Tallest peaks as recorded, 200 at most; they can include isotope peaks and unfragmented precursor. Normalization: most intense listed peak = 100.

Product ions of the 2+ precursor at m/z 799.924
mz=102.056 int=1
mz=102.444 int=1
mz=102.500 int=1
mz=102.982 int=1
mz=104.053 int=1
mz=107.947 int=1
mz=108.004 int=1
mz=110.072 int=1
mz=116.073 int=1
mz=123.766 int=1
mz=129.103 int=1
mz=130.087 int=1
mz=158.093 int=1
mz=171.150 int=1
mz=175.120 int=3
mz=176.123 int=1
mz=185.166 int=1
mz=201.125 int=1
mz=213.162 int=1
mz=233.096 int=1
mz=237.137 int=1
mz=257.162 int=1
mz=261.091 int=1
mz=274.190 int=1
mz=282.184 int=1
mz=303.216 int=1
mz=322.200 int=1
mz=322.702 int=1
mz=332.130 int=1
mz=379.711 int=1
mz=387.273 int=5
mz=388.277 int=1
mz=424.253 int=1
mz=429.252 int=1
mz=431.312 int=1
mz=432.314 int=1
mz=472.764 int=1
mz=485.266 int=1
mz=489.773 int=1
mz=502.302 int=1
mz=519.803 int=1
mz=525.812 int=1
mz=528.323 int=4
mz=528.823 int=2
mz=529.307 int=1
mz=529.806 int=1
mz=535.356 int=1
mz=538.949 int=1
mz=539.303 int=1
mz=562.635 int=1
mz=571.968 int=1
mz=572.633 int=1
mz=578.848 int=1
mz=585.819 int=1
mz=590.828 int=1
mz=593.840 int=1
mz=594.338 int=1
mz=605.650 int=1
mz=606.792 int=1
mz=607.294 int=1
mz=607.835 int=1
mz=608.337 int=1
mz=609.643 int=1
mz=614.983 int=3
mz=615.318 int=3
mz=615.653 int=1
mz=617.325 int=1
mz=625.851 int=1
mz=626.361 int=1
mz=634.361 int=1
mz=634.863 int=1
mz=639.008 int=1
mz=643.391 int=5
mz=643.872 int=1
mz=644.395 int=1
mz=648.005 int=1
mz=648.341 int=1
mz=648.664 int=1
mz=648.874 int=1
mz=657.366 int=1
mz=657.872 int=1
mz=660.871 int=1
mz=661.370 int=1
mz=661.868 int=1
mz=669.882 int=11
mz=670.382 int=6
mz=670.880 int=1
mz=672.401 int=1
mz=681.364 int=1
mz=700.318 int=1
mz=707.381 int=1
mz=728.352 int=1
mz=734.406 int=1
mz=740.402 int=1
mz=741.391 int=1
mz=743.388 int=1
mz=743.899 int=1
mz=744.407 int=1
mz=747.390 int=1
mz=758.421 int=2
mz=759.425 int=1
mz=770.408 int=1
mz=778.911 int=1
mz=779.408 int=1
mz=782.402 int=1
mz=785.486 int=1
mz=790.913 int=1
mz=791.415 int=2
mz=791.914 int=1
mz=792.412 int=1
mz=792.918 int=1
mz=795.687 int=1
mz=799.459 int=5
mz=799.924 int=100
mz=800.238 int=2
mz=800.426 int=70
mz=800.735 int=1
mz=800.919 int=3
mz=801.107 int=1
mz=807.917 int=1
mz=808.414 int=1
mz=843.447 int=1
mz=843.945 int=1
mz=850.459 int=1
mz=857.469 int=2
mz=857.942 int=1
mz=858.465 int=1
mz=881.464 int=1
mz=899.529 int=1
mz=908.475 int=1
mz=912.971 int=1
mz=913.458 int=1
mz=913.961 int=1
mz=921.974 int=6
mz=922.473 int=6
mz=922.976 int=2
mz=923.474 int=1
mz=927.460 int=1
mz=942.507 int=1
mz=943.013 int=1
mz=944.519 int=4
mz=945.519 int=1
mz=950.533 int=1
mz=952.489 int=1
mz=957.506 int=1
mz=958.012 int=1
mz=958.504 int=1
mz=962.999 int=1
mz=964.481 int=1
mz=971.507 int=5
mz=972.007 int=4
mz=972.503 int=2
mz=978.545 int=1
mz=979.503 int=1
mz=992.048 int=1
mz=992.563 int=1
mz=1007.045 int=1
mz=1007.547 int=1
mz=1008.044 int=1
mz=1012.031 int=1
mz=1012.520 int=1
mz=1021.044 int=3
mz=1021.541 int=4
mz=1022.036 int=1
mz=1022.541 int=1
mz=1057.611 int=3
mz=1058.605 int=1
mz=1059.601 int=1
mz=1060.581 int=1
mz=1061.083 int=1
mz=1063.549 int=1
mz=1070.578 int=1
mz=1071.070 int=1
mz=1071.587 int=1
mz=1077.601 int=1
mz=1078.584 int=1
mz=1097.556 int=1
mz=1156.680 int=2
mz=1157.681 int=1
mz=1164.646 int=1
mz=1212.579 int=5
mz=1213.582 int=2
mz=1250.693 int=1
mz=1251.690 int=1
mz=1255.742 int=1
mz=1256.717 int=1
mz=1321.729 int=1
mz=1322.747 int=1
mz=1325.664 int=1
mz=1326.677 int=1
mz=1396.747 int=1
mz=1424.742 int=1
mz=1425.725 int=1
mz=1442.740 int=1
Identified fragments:
175.120,y(1) +R
274.190,y(2) +V
387.273,y(3) +L
502.302,y(4) +D
672.401,y(6) +GL
785.486,y(7) +L
899.529,y(8) +N
528.323,y(9)²⁺ +R
634.361,y(11)²⁺ +PD
669.882,y(12)²⁺ +A
734.406,y(13)²⁺ +E
261.091,b(2) +ME
332.130,b(3) +A
700.318,b(6) +PDR
1097.556,b(10)
1212.579,b(11) +D
606.792,b(11)²⁺
1325.664,b(12) +L
1424.742,b(13) +V
158.093,y(1)-NH3
257.162,y(2)-NH3
485.266,y(4)-NH3
519.803,y(9)-NH3²⁺
1250.693,y(11)-NH3
625.851,y(11)-NH3²⁺
1321.729,y(12)-NH3
660.871,y(12)-H2O²⁺
661.370,y(12)-NH3²⁺
233.096,a(2)
790.913,parent-H2O²⁺
791.415,parent-NH3²⁺
799.924,parent²⁺
102.056,immonium E
104.053,immonium M
176.123,y(1) isotope
388.277,y(3) isotope
528.823,y(9)²⁺ isotope
607.294,b(11)²⁺ isotope
634.863,y(11)²⁺ isotope
661.868,y(12)-NH3²⁺ isotope
670.382,y(12)²⁺ isotope
670.880,y(12)²⁺ 2nd isotope
791.914,parent-NH3²⁺ isotope
792.412,parent-NH3²⁺ 2nd isotope
792.918,parent-NH3²⁺ 3rd isotope
800.426,parent²⁺ isotope
1213.582,b(11) isotope
1251.690,y(11)-NH3 isotope
1326.677,b(12) isotope
Candidate sequences:
* MEAPDRNLGLDLVR (very high)
Elemental formula: C67H115N21O22S
Calculated mass: 1597.8246 Da
Cleavages seen: 11 of 13
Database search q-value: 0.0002
Protein: Fructose-1,6-bisphosphatase (glpX, A0A4P6HK95)
Protein positions: 1-14
Residues whose order the peaks leave open: P4-D5, G9-L10

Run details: Conditions of this sample: material: cells; genotype: wild type; treatment: electron donor: ethanol; dose: 20 mM; medium: sulfate basal medium with cobalt and vitamin B12; time: mid-exponential phase. The peptides result from digestion with trypsin. Mass spectrometer: Orbitrap Exploris 480. Fragmentation method: HCD.